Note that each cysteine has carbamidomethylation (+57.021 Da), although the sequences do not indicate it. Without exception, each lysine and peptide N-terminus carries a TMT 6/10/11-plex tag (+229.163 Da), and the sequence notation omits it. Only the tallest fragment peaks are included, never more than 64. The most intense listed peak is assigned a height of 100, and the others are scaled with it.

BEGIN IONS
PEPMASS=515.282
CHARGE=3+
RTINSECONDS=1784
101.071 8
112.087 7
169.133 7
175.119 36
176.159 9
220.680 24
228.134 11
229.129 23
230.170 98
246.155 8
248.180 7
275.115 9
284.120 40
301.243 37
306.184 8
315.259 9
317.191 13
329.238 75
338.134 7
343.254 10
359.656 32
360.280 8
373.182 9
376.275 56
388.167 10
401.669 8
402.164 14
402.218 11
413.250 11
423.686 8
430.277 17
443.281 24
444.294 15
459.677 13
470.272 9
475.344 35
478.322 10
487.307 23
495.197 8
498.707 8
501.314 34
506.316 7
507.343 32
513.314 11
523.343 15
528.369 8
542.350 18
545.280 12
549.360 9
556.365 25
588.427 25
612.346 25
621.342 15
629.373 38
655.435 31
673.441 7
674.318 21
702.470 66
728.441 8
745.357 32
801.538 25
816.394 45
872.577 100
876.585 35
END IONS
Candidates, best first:
#1 EADEAAVQALAAR [near certain, 99%]
Modifications: only the fixed ones; Theoretical neutral mass: 1542.8205 Da; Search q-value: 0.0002; Observed mass: 1542.824 Da; Residues whose order the peaks leave open: E1-D3
Assigned peaks: 101.071 imm(Q), 112.087 imm(R-NH3), 175.119 y1, 229.129 y2-NH3, 230.170 intact tag, 246.155 y2, 317.191 y3, 413.250 y4-NH3, 430.277 y4, 501.314 y5, 545.280 b3, 612.346 y6-NH3, 629.373 y6, 674.318 b4, 728.441 y7, 745.357 b5, 816.394 b6

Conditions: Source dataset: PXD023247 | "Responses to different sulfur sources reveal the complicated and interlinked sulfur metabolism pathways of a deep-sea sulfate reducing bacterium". Sample from Oceanidesulfovibrio marinus. Conditions of this sample: run type: fraction series; strain: CS1; material: cells. Digestion was done with trypsin. The mass spectrometer used was Q Exactive Plus, with HCD as the fragmentation method.